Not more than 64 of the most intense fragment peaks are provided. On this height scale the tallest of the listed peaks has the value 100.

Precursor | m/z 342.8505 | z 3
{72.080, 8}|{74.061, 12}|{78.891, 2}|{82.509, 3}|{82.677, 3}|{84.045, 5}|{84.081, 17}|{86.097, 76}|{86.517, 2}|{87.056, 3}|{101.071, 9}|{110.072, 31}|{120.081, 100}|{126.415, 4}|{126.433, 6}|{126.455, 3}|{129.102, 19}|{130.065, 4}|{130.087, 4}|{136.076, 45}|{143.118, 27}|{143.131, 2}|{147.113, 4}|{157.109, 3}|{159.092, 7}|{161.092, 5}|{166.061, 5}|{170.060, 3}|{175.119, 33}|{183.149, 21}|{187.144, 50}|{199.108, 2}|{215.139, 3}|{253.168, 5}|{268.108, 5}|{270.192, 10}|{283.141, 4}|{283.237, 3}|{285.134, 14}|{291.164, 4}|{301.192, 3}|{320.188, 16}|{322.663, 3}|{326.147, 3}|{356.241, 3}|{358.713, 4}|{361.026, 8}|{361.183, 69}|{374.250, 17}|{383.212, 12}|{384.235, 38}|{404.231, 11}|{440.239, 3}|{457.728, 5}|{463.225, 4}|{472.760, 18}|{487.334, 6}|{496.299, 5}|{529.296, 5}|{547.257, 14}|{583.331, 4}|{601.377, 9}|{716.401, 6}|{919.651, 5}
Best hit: FYDNLAKR
Conf.: 0.99
Modified residues: none; Bond coverage: 6 of 7; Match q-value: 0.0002; Taxon: Sordaria macrospora; Measured neutral mass: 1025.530 Da; Residues whose order the peaks leave open: A6-K7
Annotated peaks:
{72.080, 8} n/a|{74.061, 12} n/a|{78.891, 2} n/a|{82.509, 3} n/a|{82.677, 3} n/a|{84.045, 5} n/a|{84.081, 17} immonium K-NH3|{86.097, 76} immonium L/I|{86.517, 2} n/a|{87.056, 3} immonium N|{101.071, 9} n/a|{110.072, 31} n/a|{120.081, 100} immonium F|{126.415, 4} n/a|{126.433, 6} n/a|{126.455, 3} n/a|{129.102, 19} n/a|{130.065, 4} n/a|{130.087, 4} n/a|{136.076, 45} immonium Y|{143.118, 27} n/a|{143.131, 2} n/a|{147.113, 4} n/a|{157.109, 3} y1-H2O|{159.092, 7} n/a|{161.092, 5} n/a|{166.061, 5} n/a|{170.060, 3} n/a|{175.119, 33} y1|{183.149, 21} n/a|{187.144, 50} n/a|{199.108, 2} n/a|{215.139, 3} n/a|{253.168, 5} n/a|{268.108, 5} n/a|{270.192, 10} n/a|{283.141, 4} a2|{283.237, 3} n/a|{285.134, 14} n/a|{291.164, 4} n/a|{301.192, 3} y5²⁺|{320.188, 16} n/a|{322.663, 3} n/a|{326.147, 3} n/a|{356.241, 3} y3-H2O|{358.713, 4} n/a|{361.026, 8} n/a|{361.183, 69} n/a|{374.250, 17} y3|{383.212, 12} n/a|{384.235, 38} n/a|{404.231, 11} n/a|{440.239, 3} y7²⁺|{457.728, 5} n/a|{463.225, 4} n/a|{472.760, 18} n/a|{487.334, 6} y4|{496.299, 5} n/a|{529.296, 5} n/a|{547.257, 14} n/a|{583.331, 4} n/a|{601.377, 9} y5|{716.401, 6} y6|{919.651, 5} n/a

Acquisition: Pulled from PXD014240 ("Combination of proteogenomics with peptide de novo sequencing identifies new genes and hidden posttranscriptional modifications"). The sample under study is from Sordaria macrospora. Experimental condition: strain: R19027 (wild type); genotype: wild type; genome: PRJNA391581; material: mycelium; time: 7 days; medium: BMM liquid medium; method: trypsin digestion, pH 8. The sample was digested using trypsin.